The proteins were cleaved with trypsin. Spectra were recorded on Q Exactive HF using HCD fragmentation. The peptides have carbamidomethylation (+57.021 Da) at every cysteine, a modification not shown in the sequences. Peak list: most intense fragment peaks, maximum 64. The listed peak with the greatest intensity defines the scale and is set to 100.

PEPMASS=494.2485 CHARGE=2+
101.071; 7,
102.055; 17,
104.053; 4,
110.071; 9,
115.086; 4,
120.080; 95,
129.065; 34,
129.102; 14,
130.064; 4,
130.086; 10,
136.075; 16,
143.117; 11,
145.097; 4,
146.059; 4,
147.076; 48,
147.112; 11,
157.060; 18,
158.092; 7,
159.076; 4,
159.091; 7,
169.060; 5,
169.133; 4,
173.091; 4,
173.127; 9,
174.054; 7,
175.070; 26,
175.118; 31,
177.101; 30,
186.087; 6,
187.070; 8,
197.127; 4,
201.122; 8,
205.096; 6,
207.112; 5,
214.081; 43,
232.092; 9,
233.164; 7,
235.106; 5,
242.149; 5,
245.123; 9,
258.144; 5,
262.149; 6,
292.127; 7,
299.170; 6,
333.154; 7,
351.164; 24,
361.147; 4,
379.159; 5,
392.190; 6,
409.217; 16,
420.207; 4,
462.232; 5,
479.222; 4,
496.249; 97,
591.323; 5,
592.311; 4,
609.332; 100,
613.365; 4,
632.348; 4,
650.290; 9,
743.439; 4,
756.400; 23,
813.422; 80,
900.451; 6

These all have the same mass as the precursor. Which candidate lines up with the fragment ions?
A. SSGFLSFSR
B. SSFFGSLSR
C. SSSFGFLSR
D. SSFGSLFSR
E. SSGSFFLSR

A
Matched b and y ions stand at 11 for A, 5 for B, 5 for C, 8 for D and 7 for E.

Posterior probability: 99%
Explained peaks: 120.080 (imm F); 147.076 (a2); 157.060 (b2-H2O); 158.092 (y1-NH3); 173.127 (internal-LS-CO); 175.070 (b2); 175.118 (y1); 177.101 (internal-GF-CO); 201.122 (internal-LS); 205.096 (internal-GF); 207.112 (internal-SF-CO); 214.081 (b3-H2O); 232.092 (b3); 235.106 (internal-SF); 245.123 (y2-NH3); 262.149 (y2); 292.127 (internal-SGF); 351.164 (a4); 361.147 (b4-H2O); 379.159 (b4); 392.190 (y3-NH3); 409.217 (y3); 479.222 (y4-NH3); 496.249 (y4); 591.323 (y5-H2O); 592.311 (y5-NH3); 609.332 (y5); 756.400 (y6); 813.422 (y7); 900.451 (y8)